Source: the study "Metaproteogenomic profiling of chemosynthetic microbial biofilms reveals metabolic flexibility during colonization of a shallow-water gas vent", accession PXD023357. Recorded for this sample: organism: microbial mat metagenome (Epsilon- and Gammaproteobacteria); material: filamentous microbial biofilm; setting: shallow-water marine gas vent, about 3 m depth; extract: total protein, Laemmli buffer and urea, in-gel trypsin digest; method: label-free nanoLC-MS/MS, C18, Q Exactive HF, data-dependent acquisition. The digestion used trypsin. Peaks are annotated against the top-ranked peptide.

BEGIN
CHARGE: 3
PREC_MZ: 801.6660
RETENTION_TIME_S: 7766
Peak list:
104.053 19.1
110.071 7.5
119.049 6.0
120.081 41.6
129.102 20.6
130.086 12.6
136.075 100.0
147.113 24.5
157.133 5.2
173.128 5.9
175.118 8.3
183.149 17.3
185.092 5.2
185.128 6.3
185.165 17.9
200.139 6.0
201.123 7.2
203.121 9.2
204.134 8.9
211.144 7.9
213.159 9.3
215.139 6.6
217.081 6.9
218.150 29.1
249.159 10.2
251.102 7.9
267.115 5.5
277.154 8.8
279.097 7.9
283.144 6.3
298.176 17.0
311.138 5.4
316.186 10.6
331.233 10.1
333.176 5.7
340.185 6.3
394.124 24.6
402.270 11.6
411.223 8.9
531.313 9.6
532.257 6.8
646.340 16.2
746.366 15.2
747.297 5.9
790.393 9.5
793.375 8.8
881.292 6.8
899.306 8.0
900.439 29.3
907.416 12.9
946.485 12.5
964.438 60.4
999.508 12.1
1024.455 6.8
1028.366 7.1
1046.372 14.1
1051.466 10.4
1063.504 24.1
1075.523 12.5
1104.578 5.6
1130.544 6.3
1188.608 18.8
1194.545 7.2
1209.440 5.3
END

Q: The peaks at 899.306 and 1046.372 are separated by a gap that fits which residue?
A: Gap 147.066: phenylalanine (F), residue mass 147.068.

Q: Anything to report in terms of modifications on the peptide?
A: Yes; oxidation on M4 and oxidation on M15.

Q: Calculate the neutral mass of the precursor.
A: By the relation M = (m/z − 1.00728) × 3, M is 2401.976 Da.

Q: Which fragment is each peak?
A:
147.113 y1
218.150 y2
331.233 y3
402.270 y4
531.313 y5
646.340 y6
793.375 y7
907.416 y8
964.438 y9
1063.504 y10
532.257 y10 2+
1194.545 y11
279.097 b2
394.124 b3
899.306 b8
1046.372 b9
1209.440 b10
129.102 y1-H2O
130.086 y1-NH3
200.139 y2-H2O
201.123 y2-NH3
900.439 y9-CH4SO
999.508 y10-CH4SO
1130.544 y11-CH4SO
881.292 b8-H2O
1028.366 b9-H2O
251.102 a2
157.133 AI-CO internal
185.128 AI internal
217.081 SE internal
283.144 FY-CO internal
311.138 FY internal
104.053 M immonium
120.081 F immonium
136.075 Y immonium

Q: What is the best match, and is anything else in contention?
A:
1. YDDM[+15.9949]SEAAFYMVGNM[+15.9949]DEAIAK	99%

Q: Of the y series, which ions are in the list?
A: y1, y2, y3, y4, y5, y6, y7, y8, y9, y10 and y11.